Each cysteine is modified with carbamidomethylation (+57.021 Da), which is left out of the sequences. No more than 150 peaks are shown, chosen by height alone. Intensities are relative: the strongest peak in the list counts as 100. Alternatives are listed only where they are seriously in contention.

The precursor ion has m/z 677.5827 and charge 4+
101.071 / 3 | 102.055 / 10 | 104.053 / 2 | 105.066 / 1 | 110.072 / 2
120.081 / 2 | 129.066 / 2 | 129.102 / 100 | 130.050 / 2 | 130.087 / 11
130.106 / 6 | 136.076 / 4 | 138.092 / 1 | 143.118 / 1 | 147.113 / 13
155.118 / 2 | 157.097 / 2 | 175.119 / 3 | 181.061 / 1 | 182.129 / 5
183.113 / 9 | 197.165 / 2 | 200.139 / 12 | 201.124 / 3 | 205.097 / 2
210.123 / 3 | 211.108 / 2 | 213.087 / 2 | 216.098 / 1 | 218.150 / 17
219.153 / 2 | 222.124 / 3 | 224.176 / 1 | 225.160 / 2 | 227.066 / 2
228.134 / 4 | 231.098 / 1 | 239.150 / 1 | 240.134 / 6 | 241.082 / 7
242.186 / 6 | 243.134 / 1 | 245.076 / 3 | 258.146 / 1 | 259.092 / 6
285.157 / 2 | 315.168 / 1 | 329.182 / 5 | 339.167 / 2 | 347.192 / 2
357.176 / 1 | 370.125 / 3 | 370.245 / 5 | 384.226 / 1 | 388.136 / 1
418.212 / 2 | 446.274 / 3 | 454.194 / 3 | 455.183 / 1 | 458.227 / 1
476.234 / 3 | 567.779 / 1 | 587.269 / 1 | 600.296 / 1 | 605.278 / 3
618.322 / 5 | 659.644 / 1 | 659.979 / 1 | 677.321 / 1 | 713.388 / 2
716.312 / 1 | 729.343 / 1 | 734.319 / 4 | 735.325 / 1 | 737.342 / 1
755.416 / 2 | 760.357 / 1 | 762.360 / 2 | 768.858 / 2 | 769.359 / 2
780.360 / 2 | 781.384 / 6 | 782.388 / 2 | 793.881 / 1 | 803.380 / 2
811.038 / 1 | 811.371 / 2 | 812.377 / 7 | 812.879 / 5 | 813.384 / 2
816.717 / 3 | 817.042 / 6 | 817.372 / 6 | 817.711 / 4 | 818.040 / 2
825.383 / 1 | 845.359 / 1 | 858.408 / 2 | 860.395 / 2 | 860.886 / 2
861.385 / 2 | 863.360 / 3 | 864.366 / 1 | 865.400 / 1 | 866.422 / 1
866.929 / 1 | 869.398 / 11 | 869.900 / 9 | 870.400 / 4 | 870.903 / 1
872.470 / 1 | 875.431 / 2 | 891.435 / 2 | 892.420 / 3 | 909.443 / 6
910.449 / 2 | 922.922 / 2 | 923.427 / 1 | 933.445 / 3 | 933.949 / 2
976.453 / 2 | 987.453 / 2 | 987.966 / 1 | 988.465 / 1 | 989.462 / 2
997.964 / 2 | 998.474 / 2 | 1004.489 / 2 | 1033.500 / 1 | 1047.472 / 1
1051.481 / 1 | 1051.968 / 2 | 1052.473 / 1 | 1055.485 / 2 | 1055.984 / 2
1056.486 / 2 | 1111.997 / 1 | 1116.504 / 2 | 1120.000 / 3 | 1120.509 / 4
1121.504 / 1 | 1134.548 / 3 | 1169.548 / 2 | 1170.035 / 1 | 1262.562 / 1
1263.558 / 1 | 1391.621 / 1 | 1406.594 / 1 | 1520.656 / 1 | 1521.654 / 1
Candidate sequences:
  LKQVEDEKNSFREQLEEEEEAK | confident
Modified residues: none
Chemical formula: C114H183N31O45
Mass error: +1.2 ppm
Matched intensity: 60%
Backbone bonds with an ion: 18 of 21
Source protein: Myosin-9 (MYH9, P35579)
Order not fixed by the main ion series: F11-Q14
Identified fragments: 147.113 y1; 218.150 y2; 347.192 y3; 476.234 y4; 605.278 y5; 734.319 y6; 863.360 y7; 976.453 y8; 768.858 y12^2; 812.377 y13^2; 869.398 y14^2; 933.445 y15^2; 997.964 y16^2; 1055.485 y17^2; 1120.000 y18^2; 1169.548 y19^2; 865.400 y21^3; 242.186 b2; 370.245 b3; 713.388 b6; 129.102 y1-H2O; 130.087 y1-NH3; 200.139 y2-H2O; 201.124 y2-NH3; 329.182 y3-H2O; 458.227 y4-H2O; 587.269 y5-H2O; 716.312 y6-H2O; 845.359 y7-H2O; 760.357 y12-NH3^2; 803.380 y13-H2O^2; 860.395 y14-H2O^2; 860.886 y14-NH3^2; 989.462 y16-NH3^2; 224.176 b2-H2O; 225.160 b2-NH3; 339.167 int. QVE-H2O; 357.176 int. QVE; 370.125 int. EEE-H2O; 388.136 int. EEE; 101.071 immonium Q; 102.055 immonium E; 120.081 immonium F; 130.106 y1-H2O iso1; 219.153 y2 iso1; 735.325 y6 iso1; 769.359 y12^2 iso1; 812.879 y13^2 iso1; 813.384 y13^2 iso2; 861.385 y14-NH3^2 iso1; 864.366 y7 iso1; 869.900 y14^2 iso1; 870.400 y14^2 iso2; 870.903 y14^2 iso3; 933.949 y15^2 iso1; 998.474 y16^2 iso1; 1055.984 y17^2 iso1; 1056.486 y17^2 iso2; 1120.509 y18^2 iso1
Likely co-fragmented peptide: MGSGIQYGDASLR (2+, m/z 677.83): 175.119 y1; 446.274 y4; 618.322 y6; 781.384 y7; 909.443 y8

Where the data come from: The sample was sourced from Homo sapiens. Experimental condition: material: primary fibroblasts; treatment: interleukin 1-beta; extract: cytoplasmic fraction; method: Q Exactive, data-dependent, label-free. Proteins were proteolysed with trypsin. Fragmentation used: HCD.